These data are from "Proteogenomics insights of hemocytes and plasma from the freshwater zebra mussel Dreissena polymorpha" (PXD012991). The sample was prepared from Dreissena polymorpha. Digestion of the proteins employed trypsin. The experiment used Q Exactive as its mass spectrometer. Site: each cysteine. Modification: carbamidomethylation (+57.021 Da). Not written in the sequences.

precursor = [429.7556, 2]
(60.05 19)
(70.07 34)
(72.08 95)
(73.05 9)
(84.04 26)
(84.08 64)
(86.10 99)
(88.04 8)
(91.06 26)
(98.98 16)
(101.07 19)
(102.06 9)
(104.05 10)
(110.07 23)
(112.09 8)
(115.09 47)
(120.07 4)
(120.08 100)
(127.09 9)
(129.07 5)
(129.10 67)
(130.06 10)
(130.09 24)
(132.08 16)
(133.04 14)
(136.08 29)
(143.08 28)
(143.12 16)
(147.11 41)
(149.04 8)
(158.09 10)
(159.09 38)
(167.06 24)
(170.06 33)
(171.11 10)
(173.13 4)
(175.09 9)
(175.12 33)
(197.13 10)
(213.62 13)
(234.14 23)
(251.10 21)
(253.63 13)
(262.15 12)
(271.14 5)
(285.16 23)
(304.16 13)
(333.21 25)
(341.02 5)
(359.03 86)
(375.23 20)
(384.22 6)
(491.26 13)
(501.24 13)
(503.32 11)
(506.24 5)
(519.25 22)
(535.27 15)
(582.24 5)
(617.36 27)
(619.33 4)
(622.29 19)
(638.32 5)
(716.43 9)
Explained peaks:
147.11 → y_1
234.14 → y_2
333.21 → y_3
503.32 → y_5
617.36 → y_6
716.43 → y_7
143.08 → b_2
129.10 → y_1-H2O
130.09 → y_1-NH3
115.09 → a_2
271.14 → internal VNG
285.16 → internal AVN
384.22 → internal VNGI
60.05 → Imm-S
72.08 → Imm-V
84.08 → Imm-K-NH3
86.10 → Imm-L/I
Assignment: AAVNGIVSK [very high]
Mods: none; Molecular formula: C37H67N11O12; Monoisotopic mass: 857.4971 Da; Share of listed intensity explained: 42%; Source protein: Phosphofurin acidic cluster sorting protein 2 (DPMN_088448, A0A9D4QWE5); Residues: 505-513; Measured neutral mass: 857.497 Da; Order not shown by the fragments: G5-I6